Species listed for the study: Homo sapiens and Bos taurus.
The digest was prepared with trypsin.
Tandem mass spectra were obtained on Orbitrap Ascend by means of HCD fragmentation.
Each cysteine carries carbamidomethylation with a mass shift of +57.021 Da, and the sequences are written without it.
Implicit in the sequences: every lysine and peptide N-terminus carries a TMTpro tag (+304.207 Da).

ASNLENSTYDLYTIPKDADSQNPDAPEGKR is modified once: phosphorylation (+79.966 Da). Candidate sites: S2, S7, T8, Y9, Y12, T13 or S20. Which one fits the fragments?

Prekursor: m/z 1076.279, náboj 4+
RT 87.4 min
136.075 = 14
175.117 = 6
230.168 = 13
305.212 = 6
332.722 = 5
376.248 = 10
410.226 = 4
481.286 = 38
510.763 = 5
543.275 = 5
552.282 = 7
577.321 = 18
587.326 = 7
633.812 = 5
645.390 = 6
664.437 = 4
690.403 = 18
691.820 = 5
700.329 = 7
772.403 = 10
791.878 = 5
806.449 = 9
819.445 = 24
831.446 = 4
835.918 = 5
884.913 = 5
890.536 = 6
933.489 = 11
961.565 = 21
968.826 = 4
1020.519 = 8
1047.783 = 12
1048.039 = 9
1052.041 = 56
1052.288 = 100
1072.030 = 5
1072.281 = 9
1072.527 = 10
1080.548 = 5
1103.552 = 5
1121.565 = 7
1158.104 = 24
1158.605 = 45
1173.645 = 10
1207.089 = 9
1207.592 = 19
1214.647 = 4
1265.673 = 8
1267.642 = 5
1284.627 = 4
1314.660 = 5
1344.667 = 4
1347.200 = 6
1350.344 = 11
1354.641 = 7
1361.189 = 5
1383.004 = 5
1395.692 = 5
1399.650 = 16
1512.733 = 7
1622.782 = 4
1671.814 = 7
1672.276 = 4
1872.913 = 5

S20, not T13, is consistent with y11(2+) at 791.878, y13(2+) at 884.913 and y16(2+) at 1207.089. y11(2+) at 791.878, y13(2+) at 884.913 and y16(2+) at 1207.089: consistent with S20, not with Y12. There is a fit between y16(2+) at 1207.089, b10 at 1399.650 and b11 at 1512.733 and S20, and none between y16(2+) at 1207.089, b10 at 1399.650 and b11 at 1512.733 and Y9. Answer: S20 (ASNLENSTYDLYTIPKDADS(ph)QNPDAPEGKR).

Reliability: 0.99
Peak assignments: 136.075 immonium Y | 175.117 y1 | 305.212 tag ion | 332.722 y3(2+) | 376.248 b1 | 481.286 y6(2+) | 577.321 b3 | 587.326 y8(2+) | 664.437 y3 | 690.403 b4 | 791.878 y11(2+) | 819.445 b5 | 831.446 int PKDAD | 835.918 y13-98(2+) | 884.913 y13(2+) | 890.536 y5 | 933.489 b6 | 961.565 y6 | 1020.519 b7 | 1072.030 prec-17(4+) | 1072.281 prec-17(4+) isotope | 1072.527 prec-17(4+) 2nd isotope | 1103.552 b8-18 | 1121.565 b8 | 1158.104 y16-98(2+) | 1158.605 y16-98(2+) isotope | 1173.645 y8 | 1207.089 y16(2+) | 1207.592 y16(2+) isotope | 1214.647 y17-98(2+) | 1284.627 b9 | 1395.692 y19(2+) | 1399.650 b10 | 1512.733 b11 | 1872.913 b14-17